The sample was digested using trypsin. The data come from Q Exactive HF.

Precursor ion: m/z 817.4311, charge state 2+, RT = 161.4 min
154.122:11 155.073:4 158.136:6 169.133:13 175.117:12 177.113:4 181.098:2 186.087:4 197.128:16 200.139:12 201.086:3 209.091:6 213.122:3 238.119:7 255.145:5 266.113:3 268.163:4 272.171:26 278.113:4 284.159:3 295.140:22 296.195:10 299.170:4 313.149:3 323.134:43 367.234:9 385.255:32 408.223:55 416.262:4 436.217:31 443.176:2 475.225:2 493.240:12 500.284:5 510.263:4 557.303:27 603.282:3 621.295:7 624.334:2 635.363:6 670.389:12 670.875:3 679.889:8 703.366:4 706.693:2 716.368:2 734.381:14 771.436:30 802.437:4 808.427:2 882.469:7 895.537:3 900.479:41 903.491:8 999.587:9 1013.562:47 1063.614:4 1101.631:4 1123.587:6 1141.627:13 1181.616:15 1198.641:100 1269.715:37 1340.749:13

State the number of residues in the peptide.
The peptide is 16 residues long.

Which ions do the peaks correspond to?
175.117,y1
272.171,y2
385.255,y3
500.284,y4
557.303,y5
670.389,y6
771.436,y7
900.479,y8
1013.562,y9
1141.627,y10
1198.641,y11
209.091,b2
266.113,b3
323.134,b4
436.217,b5
493.240,b6
621.295,b7
734.381,b8
255.145,y2-NH3
882.469,y8-H2O
1181.616,y11-NH3
475.225,b6-H2O
603.282,b7-H2O
716.368,b8-H2O
181.098,a2
238.119,a3
295.140,a4
408.223,a5
808.427,precursor-H2O++
186.087,internal GQ
299.170,internal IGQ
510.263,internal PGGIGQ

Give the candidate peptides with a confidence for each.
(pyro)-QPGGIGQLETLGDLPR
ID confidence: 99%

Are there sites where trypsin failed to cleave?
No missed sites.

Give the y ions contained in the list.
y1, y2, y3, y4, y5, y6, y7, y8, y9, y10 and y11.

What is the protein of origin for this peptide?
Protein-tyrosine sulfotransferase (CHLRE_09g390350v5, A0A2K3DDK1), residues 185 to 200.

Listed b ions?
b2, b3, b4, b5, b6, b7 and b8.